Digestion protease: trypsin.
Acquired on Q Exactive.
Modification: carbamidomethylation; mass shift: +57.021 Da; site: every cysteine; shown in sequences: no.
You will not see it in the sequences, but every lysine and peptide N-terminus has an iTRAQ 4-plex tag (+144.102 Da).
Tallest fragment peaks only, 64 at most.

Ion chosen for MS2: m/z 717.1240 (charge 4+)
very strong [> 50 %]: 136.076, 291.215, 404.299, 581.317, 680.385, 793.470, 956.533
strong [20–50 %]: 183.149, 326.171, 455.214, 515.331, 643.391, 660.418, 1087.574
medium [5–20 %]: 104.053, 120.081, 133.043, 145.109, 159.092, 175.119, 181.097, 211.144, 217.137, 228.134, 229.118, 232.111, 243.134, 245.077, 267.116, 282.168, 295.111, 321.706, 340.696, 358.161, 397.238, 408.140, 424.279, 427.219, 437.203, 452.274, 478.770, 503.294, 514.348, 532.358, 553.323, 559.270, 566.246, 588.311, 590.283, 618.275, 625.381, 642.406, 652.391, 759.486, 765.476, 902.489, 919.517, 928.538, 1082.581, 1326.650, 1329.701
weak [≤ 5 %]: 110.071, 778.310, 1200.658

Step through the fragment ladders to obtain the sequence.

Since the precursor at m/z 717.1240 has charge 4+, its neutral mass is 2864.467 Da.

Here is the y series, read from the C-terminus and starting from water plus a proton (19.018):
y1 291.215: +272.197 = K(+144.10)
y2 404.299: +113.084 = L/I
y3 532.358: +128.059 = Q
y4 660.418: +128.060 = Q
y5 759.486: +99.068 = V
y6 919.517: +160.031 = C(+57.02)
y7 1082.581: +163.064 = Y
y9 1326.650: +244.069 = a gap consistent with D + E, or M(+15.99) + P
Difference between MH+ and the last y ion: 1538.82 = an open gap

The b series goes from the N-terminus, and its starting value is a proton (1.007):
b1 282.168: +281.161 = H with the terminal +144.10
b3 452.274: +170.106 = a gap consistent with A + V, or G + L/I
b4 581.317: +129.043 = E
b5 680.385: +99.068 = V
b6 793.470: +113.085 = L/I
b7 956.533: +163.063 = Y
b8 1087.574: +131.041 = M
b9 1200.658: +113.084 = L/I
b10 1329.701: +129.043 = E

Joining the ladders at b 1329.701 and y 1326.650: 210.13 = a gap consistent with L/I + P

Together the steps give H[170.106 Da]EVLYMLE[210.13 Da][244.069 Da]YCVQQLK, with each open stretch written as its mass. L = Leu or Ile.

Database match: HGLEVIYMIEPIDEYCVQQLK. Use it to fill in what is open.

170.106 Da is GL, whose residues add up to 170.106.
210.13 Da is PI, whose residues add up to 210.137.
244.069 Da is DE, whose residues add up to 244.070.
Its calculated mass is 2864.470 Da, and the precursor gives 2864.467.

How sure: firm
Fragment ions: 680.385: b5, 793.470: b6, 136.076: immonium Y, 291.215: y1, 581.317: b4, 404.299: y2, 956.533: b7, 183.149: int. PI-CO, 326.171: int. PID, 643.391: y4-NH3, 515.331: y3-NH3, 660.418: y4, 455.214: int. EPID, 1087.574: b8, 532.358: y3, 397.238: b6^2, 759.486: y5, 478.770: b7^2, 919.517: y6, 245.077: int. DE, 340.696: b5^2, 452.274: b3, 211.144: int. PI, 104.053: immonium M, 514.348: y3-H2O, 1082.581: y7, 1326.650: y9, 145.109: cleaved tag, 133.043: immonium C(cam), 652.391: a5, 642.406: y4-H2O, 243.134: int. LE, 229.118: int. EV, 295.111: int. YM, 267.116: int. YM-CO, 408.140: int. DEY, 618.275: int. PIDEY, 765.476: a6, 282.168: b1, 928.538: a7, 1329.701: b10, 902.489: y6-NH3, 424.279: a3, 358.161: int. IDE, 553.323: a4, 228.134: int. VQ, 778.310: int. PIDEYC, 1200.658: b9, 110.071: immonium H